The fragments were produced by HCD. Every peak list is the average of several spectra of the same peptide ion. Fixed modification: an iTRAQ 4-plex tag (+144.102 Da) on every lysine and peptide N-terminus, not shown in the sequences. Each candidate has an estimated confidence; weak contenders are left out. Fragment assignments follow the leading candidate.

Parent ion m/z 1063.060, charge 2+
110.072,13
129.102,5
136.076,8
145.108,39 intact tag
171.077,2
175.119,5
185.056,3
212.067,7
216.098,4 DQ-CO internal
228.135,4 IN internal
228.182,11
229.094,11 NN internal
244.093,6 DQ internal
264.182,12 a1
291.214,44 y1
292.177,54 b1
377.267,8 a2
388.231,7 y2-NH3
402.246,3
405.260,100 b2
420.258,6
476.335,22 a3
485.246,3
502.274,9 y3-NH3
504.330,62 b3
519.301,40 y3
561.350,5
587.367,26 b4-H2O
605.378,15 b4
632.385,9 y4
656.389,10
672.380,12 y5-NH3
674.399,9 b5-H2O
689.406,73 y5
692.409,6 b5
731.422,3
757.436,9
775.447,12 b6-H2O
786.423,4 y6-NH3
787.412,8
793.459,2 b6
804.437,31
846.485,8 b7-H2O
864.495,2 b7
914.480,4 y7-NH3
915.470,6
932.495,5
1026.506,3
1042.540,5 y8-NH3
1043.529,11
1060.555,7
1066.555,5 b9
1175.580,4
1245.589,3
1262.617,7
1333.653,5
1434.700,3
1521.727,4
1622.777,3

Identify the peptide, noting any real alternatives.
FLVTSTASDQQNGINNK
Estimated confidence: 99%

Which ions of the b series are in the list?
b1, b2, b3, b4, b5, b6, b7 and b9.

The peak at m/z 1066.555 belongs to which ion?
m/z 1066.555 is b9: the first 9 residues (FLVTSTASD), charge 1+.

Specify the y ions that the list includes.
y1, y3, y4 and y5.